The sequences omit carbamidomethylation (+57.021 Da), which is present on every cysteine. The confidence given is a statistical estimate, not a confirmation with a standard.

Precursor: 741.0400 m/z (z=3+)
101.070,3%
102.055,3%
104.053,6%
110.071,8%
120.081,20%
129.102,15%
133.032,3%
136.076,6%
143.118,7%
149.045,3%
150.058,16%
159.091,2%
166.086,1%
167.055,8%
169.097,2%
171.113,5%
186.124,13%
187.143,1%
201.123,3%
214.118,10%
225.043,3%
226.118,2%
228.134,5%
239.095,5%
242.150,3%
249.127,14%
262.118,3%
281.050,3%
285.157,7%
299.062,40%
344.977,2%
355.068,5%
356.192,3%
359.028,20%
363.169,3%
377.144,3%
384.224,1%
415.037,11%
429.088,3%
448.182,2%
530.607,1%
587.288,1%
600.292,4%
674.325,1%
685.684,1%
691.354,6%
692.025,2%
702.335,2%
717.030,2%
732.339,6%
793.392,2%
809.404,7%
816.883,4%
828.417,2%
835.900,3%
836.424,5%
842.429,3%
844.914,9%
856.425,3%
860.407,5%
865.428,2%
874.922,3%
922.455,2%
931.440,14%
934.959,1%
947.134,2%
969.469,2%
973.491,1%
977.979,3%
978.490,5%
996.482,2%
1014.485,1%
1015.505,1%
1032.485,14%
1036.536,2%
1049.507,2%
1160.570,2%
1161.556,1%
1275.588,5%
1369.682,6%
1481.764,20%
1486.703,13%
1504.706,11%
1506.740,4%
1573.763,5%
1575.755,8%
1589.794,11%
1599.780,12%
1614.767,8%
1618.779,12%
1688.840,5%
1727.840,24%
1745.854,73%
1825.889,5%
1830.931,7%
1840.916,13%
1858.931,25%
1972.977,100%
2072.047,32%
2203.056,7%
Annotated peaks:
mz,ion
150.058,y1+
249.127,y2+
363.169,y3+
262.118,b2+
377.144,b3+
448.182,b4+
732.339,b6+
860.407,b7+
931.440,b8+
1032.485,b9+
1160.570,b10+
1275.588,b11+
702.335,b13++
1504.706,b14+
809.404,b15++
1688.840,b16+
844.914,b16++
1745.854,b17+
1858.931,b18+
1972.977,b19+
2072.047,b20+
1036.536,b20++
587.288,y6-NH3+
1014.485,b9-H2O+
1486.703,b14-H2O+
1599.780,b15-H2O+
835.900,b16-H2O++
1727.840,b17-H2O+
1840.916,b18-H2O+
977.979,b19-H2O++
978.490,b19-NH3++
1830.931,a18+
143.118,internal GL-CO
171.113,internal GL
186.124,internal NV-CO
214.118,internal NV
228.134,internal LN
242.150,internal IAG
285.157,internal GLN
356.192,internal AGLN
384.224,internal GLNV
101.070,immonium Q
104.053,immonium M
120.081,immonium F
Sequence: FNDAQRQATKDAGTIAGLNVM, confident
Chemical formula: C93H153N29O32S; Monoisotopic mass: 2220.0957 Da; Error: +1.1 ppm; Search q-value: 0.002; From protein: Endoplasmic reticulum chaperone BiP (Hspa5, P20029); Protein positions: 177-197; Order not shown by the fragments: F1-N2, Q5-R6, A12-G13

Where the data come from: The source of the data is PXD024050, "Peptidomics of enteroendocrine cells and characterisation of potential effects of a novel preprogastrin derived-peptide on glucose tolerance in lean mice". Derived from Mus musculus. These peptides were analyzed without prior protease digestion. The measurements were made on Q Exactive.